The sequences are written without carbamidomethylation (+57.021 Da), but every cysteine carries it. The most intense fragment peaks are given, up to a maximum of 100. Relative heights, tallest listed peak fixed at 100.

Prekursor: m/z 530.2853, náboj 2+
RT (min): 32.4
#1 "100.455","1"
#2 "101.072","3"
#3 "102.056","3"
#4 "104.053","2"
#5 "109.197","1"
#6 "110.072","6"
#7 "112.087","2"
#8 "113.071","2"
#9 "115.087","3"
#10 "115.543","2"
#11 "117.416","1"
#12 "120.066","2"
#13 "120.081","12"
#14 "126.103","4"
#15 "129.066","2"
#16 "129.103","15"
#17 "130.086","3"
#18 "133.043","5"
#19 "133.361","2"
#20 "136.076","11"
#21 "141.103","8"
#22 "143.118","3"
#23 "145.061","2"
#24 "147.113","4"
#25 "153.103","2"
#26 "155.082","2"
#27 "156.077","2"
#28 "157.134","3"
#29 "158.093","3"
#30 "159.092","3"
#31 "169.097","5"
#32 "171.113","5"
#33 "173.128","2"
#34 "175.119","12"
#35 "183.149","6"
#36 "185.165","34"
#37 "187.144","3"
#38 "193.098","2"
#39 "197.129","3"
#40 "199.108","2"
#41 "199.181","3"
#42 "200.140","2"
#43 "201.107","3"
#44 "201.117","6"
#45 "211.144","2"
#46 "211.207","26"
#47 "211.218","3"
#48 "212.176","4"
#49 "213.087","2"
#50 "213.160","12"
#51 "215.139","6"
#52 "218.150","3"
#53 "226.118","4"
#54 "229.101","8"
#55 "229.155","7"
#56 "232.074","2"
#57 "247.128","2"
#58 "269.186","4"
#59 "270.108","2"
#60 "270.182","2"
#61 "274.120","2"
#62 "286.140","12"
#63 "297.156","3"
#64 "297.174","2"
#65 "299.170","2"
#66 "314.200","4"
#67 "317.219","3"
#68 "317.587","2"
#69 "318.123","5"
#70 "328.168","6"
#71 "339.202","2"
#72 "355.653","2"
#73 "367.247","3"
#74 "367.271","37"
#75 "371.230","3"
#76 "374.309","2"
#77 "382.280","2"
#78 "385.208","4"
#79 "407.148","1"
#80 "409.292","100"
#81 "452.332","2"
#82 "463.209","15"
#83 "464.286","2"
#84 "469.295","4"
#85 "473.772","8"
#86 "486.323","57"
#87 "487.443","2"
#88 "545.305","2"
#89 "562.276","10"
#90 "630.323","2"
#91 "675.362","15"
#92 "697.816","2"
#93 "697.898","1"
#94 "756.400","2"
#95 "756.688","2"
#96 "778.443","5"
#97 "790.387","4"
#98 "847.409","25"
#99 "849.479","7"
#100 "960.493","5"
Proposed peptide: VLGDLVGACR (prob. 99%)
Molecular formula: C44H78N14O14S; Bond coverage: 7 of 9; Neutral mass: 1058.556 Da; Stretches of unproven order: G7-C9
Peaks accounted for: 185.165: a2, 847.409: y8, 463.209: y4, 675.362: y6, 213.160: b2, 175.119: y1, 286.140: internal-LGD, 562.276: y5, 318.123: y2-NH3, 133.043: imm(C(cam)), 960.493: y9, 790.387: y7, 385.208: b4, 158.093: y1-NH3, 112.087: imm(R-NH3), 270.182: b3

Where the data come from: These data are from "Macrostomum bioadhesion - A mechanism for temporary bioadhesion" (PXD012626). The sample material stems from Macrostomum lignano. Conditions of this sample: strain: DV1. Proteins were subjected to digestion with trypsin. Instrument = Q Exactive; fragmentation = HCD.